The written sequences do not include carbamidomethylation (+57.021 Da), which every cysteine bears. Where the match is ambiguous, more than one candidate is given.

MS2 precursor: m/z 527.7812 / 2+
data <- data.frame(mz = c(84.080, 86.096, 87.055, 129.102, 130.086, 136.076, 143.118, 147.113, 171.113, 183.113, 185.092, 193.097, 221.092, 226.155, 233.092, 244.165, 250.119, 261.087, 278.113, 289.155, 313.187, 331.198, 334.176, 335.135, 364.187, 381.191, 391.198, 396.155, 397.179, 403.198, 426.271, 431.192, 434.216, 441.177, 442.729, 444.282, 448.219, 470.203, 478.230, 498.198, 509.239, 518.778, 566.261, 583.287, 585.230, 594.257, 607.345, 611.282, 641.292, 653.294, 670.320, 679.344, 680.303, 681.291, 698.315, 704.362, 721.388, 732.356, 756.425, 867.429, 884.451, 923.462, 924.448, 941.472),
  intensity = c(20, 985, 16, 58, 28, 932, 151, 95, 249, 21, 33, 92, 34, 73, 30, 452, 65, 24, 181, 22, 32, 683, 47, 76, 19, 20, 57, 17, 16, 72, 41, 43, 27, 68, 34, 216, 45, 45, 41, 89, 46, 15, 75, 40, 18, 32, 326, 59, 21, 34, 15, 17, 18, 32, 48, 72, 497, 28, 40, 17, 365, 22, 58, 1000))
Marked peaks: 84.080 (imm. K-NH3) | 86.096 (imm. L/I) | 87.055 (imm. N) | 129.102 (y1-H2O) | 130.086 (y1-NH3) | 136.076 (imm. Y) | 143.118 (a2) | 147.113 (y1) | 171.113 (b2) | 185.092 (internal-SP) | 193.097 (internal-GY-CO) | 221.092 (internal-GY) | 226.155 (y2-H2O) | 244.165 (y2) | 250.119 (internal-YN-CO) | 278.113 (internal-YN) | 313.187 (y3-H2O) | 331.198 (y3) | 334.176 (b3) | 335.135 (internal-GYN) | 364.187 (internal-YIS) | 391.198 (internal-NYI) | 426.271 (y4-H2O) | 431.192 (b4-NH3) | 434.216 (y7-NH3++) | 441.177 (internal-YNY) | 442.729 (y7++) | 444.282 (y4) | 448.219 (b4) | 478.230 (internal-NYIS) | 498.198 (internal-GYNY) | 518.778 (p-H2O++) | 583.287 (a5) | 594.257 (b5-NH3) | 607.345 (y5) | 611.282 (b5) | 704.362 (y6-NH3) | 721.388 (y6) | 867.429 (y7-NH3) | 884.451 (y7) | 923.462 (y8-H2O) | 924.448 (y8-NH3) | 941.472 (y8)
Putative peptide: LGYNYISPK 0.99
Molecular formula: C50H75N11O14
Precursor error: -1.6 ppm
Precursor neutral mass: 1053.548 Da
Order not fixed by the main ion series: none

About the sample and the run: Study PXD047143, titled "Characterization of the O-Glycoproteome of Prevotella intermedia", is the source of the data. Source species: Prevotella intermedia ATCC 25611 = DSM 20706. The protease used was trypsin. Data were collected on Orbitrap Fusion Lumos.